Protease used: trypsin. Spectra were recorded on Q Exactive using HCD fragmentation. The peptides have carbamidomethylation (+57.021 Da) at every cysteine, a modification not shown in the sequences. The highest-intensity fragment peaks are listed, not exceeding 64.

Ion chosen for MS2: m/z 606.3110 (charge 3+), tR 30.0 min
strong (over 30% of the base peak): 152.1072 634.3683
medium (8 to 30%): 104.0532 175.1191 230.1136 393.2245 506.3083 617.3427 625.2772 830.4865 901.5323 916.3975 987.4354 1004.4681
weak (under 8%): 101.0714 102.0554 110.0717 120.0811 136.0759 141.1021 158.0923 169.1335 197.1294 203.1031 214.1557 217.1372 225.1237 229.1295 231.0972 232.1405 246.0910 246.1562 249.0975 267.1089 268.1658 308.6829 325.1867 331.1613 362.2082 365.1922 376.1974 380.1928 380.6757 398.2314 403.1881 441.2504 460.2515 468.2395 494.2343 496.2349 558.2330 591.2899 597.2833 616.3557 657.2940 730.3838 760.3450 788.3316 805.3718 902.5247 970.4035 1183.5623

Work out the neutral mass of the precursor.
1815.911 Da; that is (m/z − 1.00728) times 3.

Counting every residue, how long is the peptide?
It contains 14 residues.

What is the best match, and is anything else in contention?
MNLHEYQAK(+68.03)QLFAR (prob. 0.99)

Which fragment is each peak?
imm. Q 101.07, imm. E 102.06, imm. M 104.05, imm. H 110.07, imm. F 120.08, imm. Y 136.08, y(1)-NH3 158.09, y(1) 175.12, y(2)-NH3 229.13, b(2) 246.09, y(2) 246.16, HE-H2O internal 249.10, HE internal 267.11, AK(+68.03) internal 268.17, K(+68.03)Q internal 325.19, NLH internal 365.19, y(3)-NH3 376.20, LHE internal 380.19, y(3) 393.22, a(4) 468.24, NLHE internal 494.23, b(4) 496.23, y(4) 506.31, HEYQ internal 558.23, a(5) 597.28, y(5)-NH3 617.34, b(5) 625.28, y(5) 634.37, y(6) 830.49, y(7) 901.53, b(7) 916.40, b(8)-NH3 970.40, b(8) 987.44, b(9) 1183.56

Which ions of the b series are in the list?
b2, b4, b5, b7, b8 and b9.

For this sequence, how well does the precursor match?
By calculation the m/z is 606.3103, which means an error of +1.2 ppm.

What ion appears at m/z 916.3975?
The peak at m/z 916.3975 comes from b(7), that is, the first 7 residues (MNLHEYQ), charge 1+.

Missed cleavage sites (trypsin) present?
Missed cleavages: none.